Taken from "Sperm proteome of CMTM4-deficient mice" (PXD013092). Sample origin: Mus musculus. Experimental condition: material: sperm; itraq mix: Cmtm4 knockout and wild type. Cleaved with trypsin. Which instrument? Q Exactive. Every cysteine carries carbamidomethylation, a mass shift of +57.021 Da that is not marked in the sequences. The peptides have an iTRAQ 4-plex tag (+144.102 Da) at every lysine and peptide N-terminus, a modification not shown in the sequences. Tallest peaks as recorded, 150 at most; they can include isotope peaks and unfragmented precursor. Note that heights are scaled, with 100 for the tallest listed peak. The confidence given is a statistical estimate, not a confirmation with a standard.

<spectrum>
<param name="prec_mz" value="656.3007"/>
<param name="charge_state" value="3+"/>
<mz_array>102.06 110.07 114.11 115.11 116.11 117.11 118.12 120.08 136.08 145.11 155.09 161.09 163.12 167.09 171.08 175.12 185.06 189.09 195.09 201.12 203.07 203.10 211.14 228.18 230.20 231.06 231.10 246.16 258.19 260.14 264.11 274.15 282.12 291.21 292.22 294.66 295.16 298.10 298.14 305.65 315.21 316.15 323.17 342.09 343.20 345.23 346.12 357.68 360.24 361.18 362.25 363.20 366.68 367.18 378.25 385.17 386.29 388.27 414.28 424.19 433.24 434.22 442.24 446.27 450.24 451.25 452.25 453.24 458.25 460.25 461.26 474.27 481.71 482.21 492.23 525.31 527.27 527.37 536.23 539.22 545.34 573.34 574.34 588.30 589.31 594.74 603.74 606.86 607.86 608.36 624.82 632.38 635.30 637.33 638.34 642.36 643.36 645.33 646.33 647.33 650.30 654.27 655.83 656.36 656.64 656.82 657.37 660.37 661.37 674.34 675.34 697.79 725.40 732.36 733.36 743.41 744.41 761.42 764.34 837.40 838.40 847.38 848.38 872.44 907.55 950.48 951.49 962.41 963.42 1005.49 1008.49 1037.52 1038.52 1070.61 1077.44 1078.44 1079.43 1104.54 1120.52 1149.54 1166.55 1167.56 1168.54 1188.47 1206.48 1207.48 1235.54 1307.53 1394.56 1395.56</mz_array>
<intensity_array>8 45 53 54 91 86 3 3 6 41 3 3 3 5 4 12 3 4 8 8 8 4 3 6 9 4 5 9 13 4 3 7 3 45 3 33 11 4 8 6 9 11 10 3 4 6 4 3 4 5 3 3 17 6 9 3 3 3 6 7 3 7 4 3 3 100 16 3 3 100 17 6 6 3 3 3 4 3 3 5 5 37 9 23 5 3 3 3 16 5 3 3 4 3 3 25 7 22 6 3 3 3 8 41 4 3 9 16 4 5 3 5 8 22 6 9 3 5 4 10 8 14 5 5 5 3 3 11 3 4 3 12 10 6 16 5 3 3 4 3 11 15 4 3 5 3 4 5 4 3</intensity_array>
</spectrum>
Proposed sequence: LSDLSTEDDDSGHCK [0.99]
Mods: only the fixed ones
Theoretical neutral mass: 1965.8829 Da
Mass error: -1.4 ppm
Intensity explained: 77%
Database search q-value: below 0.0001
Measured neutral mass: 1965.880 Da
Stretches of unproven order: none
Annotation:
  460.25 b3
  451.25 y2
  116.11 reporter ion
  117.11 reporter ion
  115.11 reporter ion
  114.11 reporter ion
  110.07 H immonium
  291.21 y1
  145.11 intact tag
  573.34 b4
  294.66 y3++
  642.36 b5-H2O
  588.30 y3
  732.36 y5
  645.33 y4
  366.68 y5++
  461.26 b3 13C
  660.37 b5
  1077.44 y8
  452.25 y2 13C
  847.38 y6
  258.19 b1
  962.41 y7
  295.16 y3++ 13C
  316.15 int(SDL)
  323.17 y4++
  743.41 b6-H2O
  230.20 a1
  574.34 b4 13C
  102.06 E immonium
  195.09 int(GH)
  298.14 int(SDL-H2O)
  201.12 int(LS)
  203.07 int(SD)
  434.22 y2-NH3
  643.36 b5-H2O 13C
  424.19 y6++
  481.71 y7++
  345.23 b2
  733.36 y5 13C
  646.33 y4 13C
  367.18 y5++ 13C
  545.34 a4
  231.10 int(TE)
  1307.53 y10
  848.38 y6 13C
  1206.48 y9
  589.31 y3 13C
  872.44 b7-H2O
  761.42 b6
  1078.44 y8 13C
  697.79 y11++
  167.09 int(GH-CO)
  539.22 y8++
  231.06 int(DD)
  298.10 int(HC)
  442.24 b3-H2O
  171.08 int(ST-H2O)
  1235.54 b10
  203.10 int(TE-CO)
  1005.49 b8
  1120.52 b9
  1394.56 y11
  661.37 b5 13C
  189.09 int(ST)
  346.12 int(TED)
  185.06 int(SD-H2O)
  963.42 y7 13C
  647.33 y4 13C2
  118.12 reporter ion 13C
  603.74 y9++
  744.41 b6-H2O 13C
  1207.48 y9 13C
  654.27 y10++
  357.68 y5-H2O++
  264.11 int(SGH-H2O)
  1188.47 y9-H2O
  282.12 int(SGH)
  632.38 a5
  1395.56 y11 13C
  594.74 y9-H2O++
  482.21 y7++ 13C
  650.30 p-H2O+++
  292.22 y1 13C
  161.09 int(ST-CO)
  433.24 y2-H2O